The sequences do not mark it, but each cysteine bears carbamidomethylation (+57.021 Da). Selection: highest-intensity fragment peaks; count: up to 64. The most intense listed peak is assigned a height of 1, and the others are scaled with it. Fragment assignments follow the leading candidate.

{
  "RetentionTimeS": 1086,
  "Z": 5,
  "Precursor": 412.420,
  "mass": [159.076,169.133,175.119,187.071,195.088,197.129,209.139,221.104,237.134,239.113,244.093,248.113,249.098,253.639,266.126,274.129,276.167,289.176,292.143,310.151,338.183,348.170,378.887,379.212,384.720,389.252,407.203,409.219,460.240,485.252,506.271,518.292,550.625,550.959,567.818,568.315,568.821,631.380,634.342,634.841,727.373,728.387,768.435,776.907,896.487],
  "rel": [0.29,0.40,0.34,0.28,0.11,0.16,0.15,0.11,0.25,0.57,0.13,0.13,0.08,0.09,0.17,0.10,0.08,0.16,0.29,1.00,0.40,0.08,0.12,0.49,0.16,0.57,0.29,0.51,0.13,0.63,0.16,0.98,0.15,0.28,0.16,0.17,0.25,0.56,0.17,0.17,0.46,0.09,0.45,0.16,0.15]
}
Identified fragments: int. GE-CO (159.076); int. VP-CO (169.133); y1 (175.119); int. GE (187.071); int. VP (197.129); int. HV-CO (209.139); int. TH-H2O (221.104); int. HV (237.134); int. TH (239.113); int. DQ (244.093); b5++ (253.639); int. QH (266.126); y2 (276.167); b3-H2O (292.143); b3 (310.151); int. THV (338.183); int. QHL (379.212); y6++ (384.720); y3 (389.252); b4 (409.219); y12+++ (485.252); b5 (506.271); y4 (518.292); y14+++ (550.625); y14+++ M+1 (550.959); y9-H2O++ (567.818); y9-NH3++ (568.315); y5 (631.380); y10++ (634.342); y10++ M+1 (634.841); y12++ (727.373); y6 (768.435); y13++ (776.907); y7 (896.487)
Ranked matches:
#1 ATHVPVGEDQKQHLELTR - 0.99
Modifications: none
Share of listed intensity explained: 88%
Source protein: Tryptophan--tRNA ligase (trpS, Q9AC05)
Species: Caulobacter vibrioides
Order taken from the database: A1-H3, G7-E8, D9-K11

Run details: Taxonomy: Caulobacter vibrioides. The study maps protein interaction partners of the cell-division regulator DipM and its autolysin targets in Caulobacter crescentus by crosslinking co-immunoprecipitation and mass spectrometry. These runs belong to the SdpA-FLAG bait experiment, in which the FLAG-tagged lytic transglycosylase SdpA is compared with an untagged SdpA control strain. Sample conditions: strain: NA1000 derivative; material: cells; extract: anti-FLAG co-immunoprecipitation after formaldehyde crosslinking. Digestion of the proteins employed trypsin. Run on Q Exactive Plus, fragmented with HCD.